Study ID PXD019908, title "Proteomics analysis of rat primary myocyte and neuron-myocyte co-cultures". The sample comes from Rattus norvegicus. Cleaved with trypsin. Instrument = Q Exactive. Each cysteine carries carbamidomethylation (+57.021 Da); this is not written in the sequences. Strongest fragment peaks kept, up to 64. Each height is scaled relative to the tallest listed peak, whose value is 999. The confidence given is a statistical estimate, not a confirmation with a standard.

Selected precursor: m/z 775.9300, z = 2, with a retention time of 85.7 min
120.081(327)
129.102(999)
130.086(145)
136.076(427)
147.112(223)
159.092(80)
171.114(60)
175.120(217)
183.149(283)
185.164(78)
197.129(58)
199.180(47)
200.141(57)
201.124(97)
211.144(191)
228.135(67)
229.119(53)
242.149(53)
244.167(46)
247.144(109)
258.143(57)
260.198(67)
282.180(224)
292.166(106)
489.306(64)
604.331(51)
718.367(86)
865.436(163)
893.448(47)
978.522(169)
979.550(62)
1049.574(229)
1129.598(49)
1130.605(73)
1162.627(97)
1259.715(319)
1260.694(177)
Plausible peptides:
#1 KYPLALFNDQTLK [very strong, 99%]
Elemental formula: C73H115N17O20; Calculated monoisotopic mass: 1549.8504 Da; Intensity explained: 74%; Source protein: Plasma protease C1 inhibitor (Serping1, Q6P734); Protein positions: 333-345; Protein's organism: Rattus norvegicus; Precursor neutral mass: 1549.845 Da; Residues the ladder does not order: K1-Y2, Q10-T11
Labelled peaks:
120.081(327) immonium F
129.102(999) y1-H2O
130.086(145) y1-NH3
136.076(427) immonium Y
147.112(223) y1
159.092(80) ?
171.114(60) ?
175.120(217) ?
183.149(283) PL-CO internal
185.164(78) ?
197.129(58) ?
199.180(47) ?
200.141(57) ?
201.124(97) ?
211.144(191) PL internal
228.135(67) ?
229.119(53) ?
242.149(53) ?
244.167(46) ?
247.144(109) ?
258.143(57) ?
260.198(67) y2
282.180(224) PLA internal
292.166(106) b2
489.306(64) y4
604.331(51) y5
718.367(86) y6
865.436(163) y7
893.448(47) ?
978.522(169) y8
979.550(62) ?
1049.574(229) y9
1129.598(49) ?
1130.605(73) ?
1162.627(97) y10
1259.715(319) y11
1260.694(177) ?